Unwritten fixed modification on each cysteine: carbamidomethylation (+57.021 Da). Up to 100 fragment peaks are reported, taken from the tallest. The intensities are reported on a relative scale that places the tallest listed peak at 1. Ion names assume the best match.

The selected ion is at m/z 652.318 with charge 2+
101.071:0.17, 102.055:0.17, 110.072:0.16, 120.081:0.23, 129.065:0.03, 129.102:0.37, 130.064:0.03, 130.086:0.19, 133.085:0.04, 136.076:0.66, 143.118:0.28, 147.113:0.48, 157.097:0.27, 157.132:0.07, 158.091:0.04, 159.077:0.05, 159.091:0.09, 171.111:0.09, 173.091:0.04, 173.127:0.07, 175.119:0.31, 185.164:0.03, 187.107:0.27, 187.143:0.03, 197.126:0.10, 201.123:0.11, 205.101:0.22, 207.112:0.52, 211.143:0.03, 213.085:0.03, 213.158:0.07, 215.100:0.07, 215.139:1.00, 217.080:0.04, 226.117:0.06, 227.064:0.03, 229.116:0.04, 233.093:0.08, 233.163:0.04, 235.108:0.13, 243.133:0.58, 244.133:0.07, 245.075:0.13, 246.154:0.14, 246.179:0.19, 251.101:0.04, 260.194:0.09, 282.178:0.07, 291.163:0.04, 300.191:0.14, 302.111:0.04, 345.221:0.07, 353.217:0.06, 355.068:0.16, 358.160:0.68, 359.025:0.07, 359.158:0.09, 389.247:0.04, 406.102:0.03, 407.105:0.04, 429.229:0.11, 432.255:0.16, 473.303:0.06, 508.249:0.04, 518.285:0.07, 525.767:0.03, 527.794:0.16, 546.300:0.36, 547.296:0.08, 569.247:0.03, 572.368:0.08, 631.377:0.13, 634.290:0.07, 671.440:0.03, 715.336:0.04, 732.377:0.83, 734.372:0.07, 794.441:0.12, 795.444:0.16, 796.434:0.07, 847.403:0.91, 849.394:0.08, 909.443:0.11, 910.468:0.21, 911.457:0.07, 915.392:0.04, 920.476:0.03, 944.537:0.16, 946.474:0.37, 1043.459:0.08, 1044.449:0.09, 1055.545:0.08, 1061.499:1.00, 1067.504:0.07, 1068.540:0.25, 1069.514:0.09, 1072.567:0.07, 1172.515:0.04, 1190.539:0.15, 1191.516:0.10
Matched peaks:
ion	m/z
y1	175.119
y2	246.154
y3	345.221
y4	432.255
y5	546.300
y6	732.377
y7	847.403
y8	946.474
y9	1061.499
y10	1190.539
b2	243.133
b3	358.160
y1-NH3	158.091
a2	215.139
int. VA-CO	143.118
int. VA	171.111
int. SV	187.107
int. DV	215.100
int. ED-CO	217.080
int. ED-H2O	227.064
int. ED	245.075
int. DW	302.111
E immonium	102.055
W immonium	159.091
Candidate sequences: {"LEDVDWNSVAR": "99%"}
Modifications: none; Theoretical neutral mass: 1302.6204 Da; Matched intensity: 48%; Cleavages seen: 10 of 10; Taxon: Homo sapiens; Residues the ladder does not order: none

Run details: Organism(s): Homo sapiens. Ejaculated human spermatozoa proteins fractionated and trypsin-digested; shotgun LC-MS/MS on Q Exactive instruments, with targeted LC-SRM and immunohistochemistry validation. Sample details: material: ejaculated spermatozoa. Peptides were produced with trypsin as the protease. Dissociation method: HCD.